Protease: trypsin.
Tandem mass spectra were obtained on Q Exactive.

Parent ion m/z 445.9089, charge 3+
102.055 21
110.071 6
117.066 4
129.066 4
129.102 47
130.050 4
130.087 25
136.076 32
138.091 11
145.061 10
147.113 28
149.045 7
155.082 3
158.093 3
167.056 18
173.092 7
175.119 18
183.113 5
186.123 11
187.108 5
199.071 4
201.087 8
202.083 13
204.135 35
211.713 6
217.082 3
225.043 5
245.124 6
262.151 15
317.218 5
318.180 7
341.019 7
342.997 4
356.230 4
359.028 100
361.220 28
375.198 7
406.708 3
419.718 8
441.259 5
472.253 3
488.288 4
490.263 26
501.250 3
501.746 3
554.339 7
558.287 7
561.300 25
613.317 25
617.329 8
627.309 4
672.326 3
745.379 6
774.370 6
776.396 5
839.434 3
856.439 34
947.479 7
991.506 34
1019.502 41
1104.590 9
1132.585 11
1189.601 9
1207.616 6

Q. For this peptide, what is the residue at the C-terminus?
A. Lysine, symbol K.

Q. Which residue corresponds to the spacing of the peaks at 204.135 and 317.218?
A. A difference of 113.083 is observed; it matches leucine or isoleucine (L/I), residue mass 113.084.

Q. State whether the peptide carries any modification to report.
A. No, none to report.

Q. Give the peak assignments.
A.
y1-H2O	129.102
y1-NH3	130.087
immonium Y	136.076
y1	147.113
y2-H2O	186.123
y2-NH3	187.108
y2	204.135
y3	317.218
y8++	419.718
b9-H2O++	501.250
b9-NH3++	501.746
b10-NH3++	558.287
b5	613.317
b8	856.439
a9	991.506
b9	1019.502
a10	1104.590
b10	1132.585
b11	1189.601

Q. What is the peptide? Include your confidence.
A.
- RNRADAATYIGK, probability 99%

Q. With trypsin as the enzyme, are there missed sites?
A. 2 missed, following R1 and R3.

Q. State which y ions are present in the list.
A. y1, y2, y3 and y8.

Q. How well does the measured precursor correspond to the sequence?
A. The deviation from the calculated m/z of 445.9091 is -0.5 ppm.